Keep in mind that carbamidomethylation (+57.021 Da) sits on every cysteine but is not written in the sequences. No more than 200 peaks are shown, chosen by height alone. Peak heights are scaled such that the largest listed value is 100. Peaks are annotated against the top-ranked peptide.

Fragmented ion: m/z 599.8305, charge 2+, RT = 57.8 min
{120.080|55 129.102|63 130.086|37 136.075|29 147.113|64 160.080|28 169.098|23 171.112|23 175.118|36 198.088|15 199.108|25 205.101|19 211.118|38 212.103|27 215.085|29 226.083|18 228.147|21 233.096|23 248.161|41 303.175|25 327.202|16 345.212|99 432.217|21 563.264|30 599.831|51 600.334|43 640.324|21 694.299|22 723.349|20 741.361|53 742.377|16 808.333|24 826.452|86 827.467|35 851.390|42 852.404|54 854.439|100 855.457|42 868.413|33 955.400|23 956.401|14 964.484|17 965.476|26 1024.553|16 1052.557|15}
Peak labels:
147.113 → y1
248.161 → y2
345.212 → y3
228.147 → b2
640.324 → b5
741.361 → b6
854.439 → b7
1052.557 → b9
129.102 → y1-H2O
130.086 → y1-NH3
327.202 → y3-H2O
211.118 → b2-NH3
723.349 → b6-H2O
826.452 → a7
1024.553 → a9
599.831 → precursor++
600.334 → precursor++ 13C
Top hit: ARPWETLPTK (99%)
Mods: none
Elemental formula: C55H87N15O15
Mass error: -3.5 ppm
Bonds covered: 6 of 9
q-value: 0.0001
Protein: Filamin binding LIM protein 1 (Fblim1, A0ABK0LP70)

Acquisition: Organism: Rattus norvegicus. The proteins underwent trypsin digestion. Instrument = Q Exactive.